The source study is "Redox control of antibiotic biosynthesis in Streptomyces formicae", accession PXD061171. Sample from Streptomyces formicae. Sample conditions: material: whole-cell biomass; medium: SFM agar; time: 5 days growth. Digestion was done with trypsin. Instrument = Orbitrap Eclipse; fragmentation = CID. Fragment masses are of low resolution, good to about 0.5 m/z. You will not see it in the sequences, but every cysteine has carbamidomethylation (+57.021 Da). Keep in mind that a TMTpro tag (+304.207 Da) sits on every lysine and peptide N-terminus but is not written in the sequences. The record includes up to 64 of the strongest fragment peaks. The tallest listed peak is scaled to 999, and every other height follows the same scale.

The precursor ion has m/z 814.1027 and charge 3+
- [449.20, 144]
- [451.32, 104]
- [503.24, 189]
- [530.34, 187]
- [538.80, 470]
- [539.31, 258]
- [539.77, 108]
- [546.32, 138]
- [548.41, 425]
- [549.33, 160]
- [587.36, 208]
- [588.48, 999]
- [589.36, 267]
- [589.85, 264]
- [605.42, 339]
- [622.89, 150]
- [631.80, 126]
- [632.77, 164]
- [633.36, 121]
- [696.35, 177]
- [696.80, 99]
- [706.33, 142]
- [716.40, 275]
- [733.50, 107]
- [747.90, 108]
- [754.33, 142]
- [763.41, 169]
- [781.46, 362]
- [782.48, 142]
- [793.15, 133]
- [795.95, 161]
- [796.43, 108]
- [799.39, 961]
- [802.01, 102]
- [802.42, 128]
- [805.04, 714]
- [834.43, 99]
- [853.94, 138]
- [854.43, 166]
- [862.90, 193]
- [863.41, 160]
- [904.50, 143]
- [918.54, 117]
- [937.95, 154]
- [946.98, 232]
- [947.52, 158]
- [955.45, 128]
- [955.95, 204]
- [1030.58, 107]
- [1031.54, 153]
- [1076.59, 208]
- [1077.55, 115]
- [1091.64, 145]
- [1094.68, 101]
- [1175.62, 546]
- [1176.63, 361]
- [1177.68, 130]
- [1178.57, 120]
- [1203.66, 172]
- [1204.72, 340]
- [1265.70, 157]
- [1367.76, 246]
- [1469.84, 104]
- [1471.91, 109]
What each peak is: none made
Top candidate: unknown
Measured neutral mass: 2439.286 Da